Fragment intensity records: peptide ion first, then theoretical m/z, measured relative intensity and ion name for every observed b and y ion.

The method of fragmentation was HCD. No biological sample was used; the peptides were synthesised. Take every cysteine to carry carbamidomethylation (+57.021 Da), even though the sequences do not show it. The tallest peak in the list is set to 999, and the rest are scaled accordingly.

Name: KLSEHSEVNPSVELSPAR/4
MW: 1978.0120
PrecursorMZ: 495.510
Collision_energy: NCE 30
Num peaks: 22
172.108 122 y_3^2+
175.119 124 y_1
215.624 56 y_4^2+
246.156 39 y_2
272.166 24 y_5^2+
336.687 26 y_6^2+
343.209 479 y_3
403.535 40 b_11^3+
406.201 57 b_7^2+
430.241 833 y_4
455.735 87 b_8^2+
458.261 24 b_4
512.757 999 b_9^2+
543.325 607 y_5
561.283 128 b_10^2+
595.320 80 b_5
604.799 327 b_11^2+
672.367 700 y_6
718.854 127 b_13^2+
771.436 250 y_7
910.463 68 b_8
1024.506 140 b_9

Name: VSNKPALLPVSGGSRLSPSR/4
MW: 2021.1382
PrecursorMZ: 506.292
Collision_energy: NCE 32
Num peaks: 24
175.119 30 y_1
187.108 13 b_2
299.171 5 b_6^2+
355.713 13 b_7^2+
359.204 7 y_3
400.555 174 y_12^3+
412.255 10 b_8^2+
429.246 16 b_4
430.241 15 y_8^2+
446.236 11 y_4
458.752 59 y_9^2+
460.782 5 b_9^2+
502.268 469 y_10^2+
526.298 6 b_5
551.802 211 y_11^2+
559.320 23 y_5
597.336 36 b_6
600.328 999 y_12^2+
641.697 5 y_19^3+
656.870 35 y_13^2+
710.420 218 b_7
713.412 10 y_14^2+
797.457 59 y_16^2+
823.504 72 b_8

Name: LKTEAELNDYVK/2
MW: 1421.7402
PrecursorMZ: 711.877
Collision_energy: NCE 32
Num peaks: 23
147.113 170 y_1
242.186 429 b_2
246.181 100 y_2
343.234 118 b_3
409.245 155 y_3
472.277 34 b_4
507.759 20 b_9^2+
524.271 92 y_4
543.314 21 b_5
589.290 10 b_10^2+
638.314 142 y_5
655.335 286 y_11^2+
751.398 175 y_6
785.440 26 b_7
880.441 166 y_7
899.483 10 b_8
951.478 304 y_8
1014.510 90 b_9
1080.521 279 y_9
1177.573 43 b_10
1181.568 999 y_10
1276.642 21 b_11
1309.663 14 y_11

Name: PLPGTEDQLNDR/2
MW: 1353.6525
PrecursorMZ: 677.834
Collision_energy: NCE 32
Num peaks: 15
175.119 74 y_1
211.144 118 b_2
290.146 15 y_2
404.189 36 y_3
495.728 10 y_8^2+
517.273 42 y_4
572.765 999 y_10^2+
629.307 57 y_11^2+
645.331 122 y_5
760.358 82 y_6
889.401 61 y_7
990.449 64 y_8
1047.470 170 y_9
1144.523 372 y_10
1257.607 11 y_11

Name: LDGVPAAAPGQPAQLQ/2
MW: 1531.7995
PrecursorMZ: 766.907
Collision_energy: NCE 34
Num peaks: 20
147.076 999 y_1
229.118 298 b_2
260.160 767 y_2
286.140 957 b_3
385.208 143 b_4
388.219 93 y_3
459.256 27 y_4
553.298 43 b_6
556.309 957 y_5
624.335 106 b_7
684.367 30 y_6
695.372 226 b_8
792.425 19 b_9
838.442 607 y_8
849.446 17 b_10
909.479 94 y_9
977.505 168 b_11
1145.595 31 b_13
1148.606 80 y_12
1273.654 26 b_14

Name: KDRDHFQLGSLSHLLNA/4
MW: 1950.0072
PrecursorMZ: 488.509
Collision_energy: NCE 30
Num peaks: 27
204.098 72 y_2
244.129 19 b_2
284.166 11 y_5^2+
309.819 112 b_7^3+
326.662 33 b_5^2+
347.514 39 b_8^3+
366.521 92 b_9^3+
395.532 40 b_10^3+
400.196 127 b_6^2+
462.237 25 b_12^3+
464.225 734 b_7^2+
507.923 999 b_13^3+
515.257 49 b_4
520.767 271 b_8^2+
545.618 705 b_14^3+
549.278 306 b_9^2+
567.325 27 y_5
583.313 326 b_15^3+
592.794 378 b_10^2+
621.327 471 b_16^3+
649.336 62 b_11^2+
652.316 49 b_5
692.852 349 b_12^2+
761.381 363 b_13^2+
799.385 17 b_6
817.924 53 b_14^2+
874.466 14 b_15^2+

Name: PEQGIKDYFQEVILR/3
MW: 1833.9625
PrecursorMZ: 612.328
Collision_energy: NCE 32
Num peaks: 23
175.119 724 y_1
227.103 986 b_2
288.203 234 y_2
355.161 364 b_3
379.232 120 y_6^2+
401.287 384 y_3
412.183 110 b_4
466.230 155 b_8^2+
500.355 668 y_4
525.267 350 b_5
539.764 119 b_9^2+
603.793 289 b_10^2+
629.398 999 y_5
655.859 238 y_10^2+
668.314 313 b_11^2+
740.912 556 y_12^2+
757.457 628 y_6
768.389 252 b_7
774.391 197 b_13^2+
804.941 513 y_13^2+
869.462 840 y_14^2+
904.525 229 y_7
1182.615 237 y_9

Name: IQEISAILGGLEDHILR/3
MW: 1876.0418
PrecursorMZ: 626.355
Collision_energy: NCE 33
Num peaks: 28
175.119 97 y_1
242.150 654 b_2
288.203 89 y_2
371.193 398 b_3
401.287 46 y_3
448.253 18 y_7^2+
476.764 56 y_8^2+
484.277 30 b_4
505.275 277 y_9^2+
538.346 208 y_4
561.817 392 y_10^2+
571.309 29 b_5
618.359 138 y_11^2+
642.346 45 b_6
653.373 107 y_5
653.878 99 y_12^2+
697.394 247 y_13^2+
753.936 104 y_14^2+
755.430 27 b_7
782.416 200 y_6
818.457 127 y_15^2+
895.500 77 y_7
952.521 226 y_8
1009.543 999 y_9
1122.627 563 y_10
1235.711 110 y_11
1306.748 27 y_12
1393.780 68 y_13

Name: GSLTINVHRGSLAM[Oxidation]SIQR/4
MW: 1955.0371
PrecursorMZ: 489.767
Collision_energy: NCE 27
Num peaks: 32
145.061 285 b_2
175.119 115 y_1
208.634 22 y_3^2+
252.150 18 y_4^2+
258.145 24 b_3
303.178 663 y_2
325.668 65 y_5^2+
359.193 96 b_4
361.187 21 y_6^2+
416.262 223 y_3
457.582 19 y_12^3+
489.778 168 b_9^2+
495.597 172 y_13^3+
503.294 953 y_4
533.291 294 y_14^3+
561.804 60 b_11^2+
566.974 773 y_15^3+
567.806 89 y_10^2+
604.668 488 y_16^3+
618.346 149 b_12^2+
636.336 421 y_11^2+
650.329 163 y_5
653.865 562 b_13^2+
685.388 24 b_7
685.870 286 y_12^2+
721.366 77 y_6
727.383 104 b_14^2+
742.891 999 y_13^2+
770.899 79 b_15^2+
799.433 230 y_14^2+
849.957 94 y_15^2+
978.504 20 y_9

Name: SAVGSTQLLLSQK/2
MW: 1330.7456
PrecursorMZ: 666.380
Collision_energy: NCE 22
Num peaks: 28
147.113 78 y_1
159.076 255 b_2
258.145 397 b_3
275.171 89 y_2
315.166 152 b_4
362.203 751 y_3
402.198 79 b_5
415.261 2 y_7^2+
465.785 10 y_8^2+
475.287 359 y_4
503.246 28 b_6
509.301 16 y_9^2+
537.811 49 y_10^2+
587.346 999 y_11^2+
588.372 195 y_5
622.864 37 y_12^2+
631.305 51 b_7
701.456 143 y_6
744.389 69 b_8
829.514 117 y_7
857.473 102 b_9
930.562 145 y_8
970.557 130 b_10
1017.594 138 y_9
1057.589 43 b_11
1074.615 564 y_10
1173.684 68 y_11
1185.647 10 b_12

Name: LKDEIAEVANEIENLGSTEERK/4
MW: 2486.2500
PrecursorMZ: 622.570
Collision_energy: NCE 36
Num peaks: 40
147.113 32 y_1
242.186 76 b_2
303.214 127 y_2
331.677 16 y_5^2+
357.213 32 b_3
375.193 22 y_6^2+
400.213 64 b_7^2+
403.704 72 y_7^2+
432.257 143 y_3
449.748 9 b_8^2+
460.246 66 y_8^2+
486.256 128 b_4
517.267 94 y_9^2+
542.288 20 b_10^2+
561.299 88 y_4
581.789 213 y_10^2+
599.340 133 b_5
606.809 9 b_11^2+
630.313 16 y_17^3+
638.331 231 y_11^2+
662.347 144 y_5
663.351 47 b_12^2+
670.377 143 b_6
702.852 77 y_12^2+
749.364 211 y_20^3+
749.379 211 y_6
759.873 144 y_13^2+
795.392 131 y_14^2+
799.420 465 b_7
806.400 999 y_7
844.926 25 y_15^2+
898.488 136 b_8
919.484 239 y_8
969.525 30 b_9
1033.527 314 y_9
1083.568 13 b_10
1162.570 361 y_10
1212.611 13 b_11
1275.654 82 y_11
1404.697 13 y_12

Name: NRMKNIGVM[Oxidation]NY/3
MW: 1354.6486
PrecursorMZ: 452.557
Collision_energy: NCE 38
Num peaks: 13
182.081 999 y_1
271.151 127 b_2
296.124 31 y_2
322.668 76 b_5^2+
379.211 33 b_6^2+
402.192 98 b_3
407.721 68 b_7^2+
457.255 115 b_8^2+
530.287 171 b_4
644.330 147 b_5
757.414 64 b_6
814.435 90 b_7
913.504 44 b_8

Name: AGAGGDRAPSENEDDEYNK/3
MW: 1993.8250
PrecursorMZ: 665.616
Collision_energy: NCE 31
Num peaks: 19
129.066 376 b_2
147.113 79 y_1
200.103 203 b_3
257.124 61 b_4
261.156 153 y_2
424.219 123 y_3
542.244 95 b_12^2+
553.262 153 y_4
656.311 601 b_8
668.289 175 y_5
783.316 365 y_6
840.396 72 b_10
869.861 343 y_15^2+
898.372 999 y_16^2+
912.358 142 y_7
933.890 378 y_17^2+
962.401 390 y_18^2+
969.438 141 b_11
1026.401 150 y_8